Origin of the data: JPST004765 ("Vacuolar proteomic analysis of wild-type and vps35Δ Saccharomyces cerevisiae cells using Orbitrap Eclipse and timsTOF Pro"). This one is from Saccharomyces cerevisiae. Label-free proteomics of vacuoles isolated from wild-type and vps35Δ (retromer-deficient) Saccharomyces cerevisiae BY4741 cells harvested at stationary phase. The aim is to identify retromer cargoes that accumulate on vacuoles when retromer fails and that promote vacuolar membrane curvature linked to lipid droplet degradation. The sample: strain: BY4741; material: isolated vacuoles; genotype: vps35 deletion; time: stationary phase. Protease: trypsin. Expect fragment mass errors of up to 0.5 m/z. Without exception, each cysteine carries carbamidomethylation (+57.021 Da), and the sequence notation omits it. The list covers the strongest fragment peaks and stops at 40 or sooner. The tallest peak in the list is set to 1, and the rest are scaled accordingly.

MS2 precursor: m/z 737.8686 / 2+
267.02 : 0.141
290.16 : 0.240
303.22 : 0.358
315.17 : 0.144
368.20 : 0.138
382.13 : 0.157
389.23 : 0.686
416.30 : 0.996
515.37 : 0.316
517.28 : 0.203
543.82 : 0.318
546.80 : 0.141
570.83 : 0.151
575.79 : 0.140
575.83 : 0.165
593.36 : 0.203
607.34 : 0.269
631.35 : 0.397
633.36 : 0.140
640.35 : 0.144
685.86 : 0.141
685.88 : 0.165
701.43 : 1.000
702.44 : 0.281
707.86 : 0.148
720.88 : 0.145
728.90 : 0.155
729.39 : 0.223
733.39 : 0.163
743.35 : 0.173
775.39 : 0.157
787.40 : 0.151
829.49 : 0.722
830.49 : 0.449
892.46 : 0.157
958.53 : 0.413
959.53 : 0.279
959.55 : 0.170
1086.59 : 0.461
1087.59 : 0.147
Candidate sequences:
1) ASMVQEQGEVIQR	0.99
Molecular formula: C60H103N19O22S; Monoisotopic mass: 1473.7246 Da; Precursor mass error: -1.3 ppm; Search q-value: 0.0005; Species: Saccharomyces cerevisiae; Measured neutral mass: 1473.723 Da; Order taken from the database: A1-M3, G8-E9, Q12-R13
Fragment annotation: 290.16 [b3], 303.22 [y2], 389.23 [b4], 416.30 [y3], 515.37 [y4], 517.28 [b5], 543.82 [y9++], 593.36 [y10++], 701.43 [y6], 702.44 [y6 isotope], 728.90 [prec-H2O++], 829.49 [y7], 830.49 [y7 isotope], 958.53 [y8], 959.53 [y8 isotope], 1086.59 [y9], 1087.59 [y9 isotope]